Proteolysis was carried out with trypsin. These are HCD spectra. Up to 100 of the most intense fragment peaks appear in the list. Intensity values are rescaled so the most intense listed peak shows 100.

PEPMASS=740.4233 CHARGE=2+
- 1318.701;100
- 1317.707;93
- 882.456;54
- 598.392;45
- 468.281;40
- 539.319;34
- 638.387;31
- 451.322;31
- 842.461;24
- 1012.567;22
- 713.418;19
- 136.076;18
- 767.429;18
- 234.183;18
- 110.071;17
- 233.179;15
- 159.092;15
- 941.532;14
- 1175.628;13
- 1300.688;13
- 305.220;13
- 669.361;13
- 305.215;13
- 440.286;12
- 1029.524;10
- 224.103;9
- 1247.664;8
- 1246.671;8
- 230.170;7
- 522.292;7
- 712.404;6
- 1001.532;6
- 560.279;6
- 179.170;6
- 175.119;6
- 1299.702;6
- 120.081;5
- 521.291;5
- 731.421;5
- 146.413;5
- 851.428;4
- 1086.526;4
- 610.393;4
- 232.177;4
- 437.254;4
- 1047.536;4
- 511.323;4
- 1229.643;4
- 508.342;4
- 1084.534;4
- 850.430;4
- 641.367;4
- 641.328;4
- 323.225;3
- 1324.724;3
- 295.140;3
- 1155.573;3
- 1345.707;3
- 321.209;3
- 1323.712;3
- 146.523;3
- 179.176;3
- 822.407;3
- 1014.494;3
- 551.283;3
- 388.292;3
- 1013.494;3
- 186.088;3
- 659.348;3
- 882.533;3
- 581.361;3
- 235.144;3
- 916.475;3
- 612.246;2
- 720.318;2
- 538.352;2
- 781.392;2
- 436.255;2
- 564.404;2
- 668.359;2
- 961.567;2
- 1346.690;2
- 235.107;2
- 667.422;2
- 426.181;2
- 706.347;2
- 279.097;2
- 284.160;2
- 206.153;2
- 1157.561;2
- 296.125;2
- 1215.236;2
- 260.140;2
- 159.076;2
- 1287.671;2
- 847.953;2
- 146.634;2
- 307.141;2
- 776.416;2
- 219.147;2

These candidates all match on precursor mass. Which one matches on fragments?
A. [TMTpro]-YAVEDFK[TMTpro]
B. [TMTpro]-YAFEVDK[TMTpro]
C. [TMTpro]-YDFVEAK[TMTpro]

It is A, [TMTpro]-YAVEDFK[TMTpro].

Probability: 99%
Peak assignments: 120.081 immonium F, 136.076 immonium Y, 305.215 whole tag, 440.286 a1, 451.322 y1, 468.281 b1, 511.323 a2, 539.319 b2, 581.361 y2-NH3, 598.392 y2, 610.393 a3, 638.387 b3, 713.418 y3, 731.421 precursor-H2O 2+, 767.429 b4, 842.461 y4, 882.456 b5, 941.532 y5, 1001.532 a6, 1012.567 y6, 1029.524 b6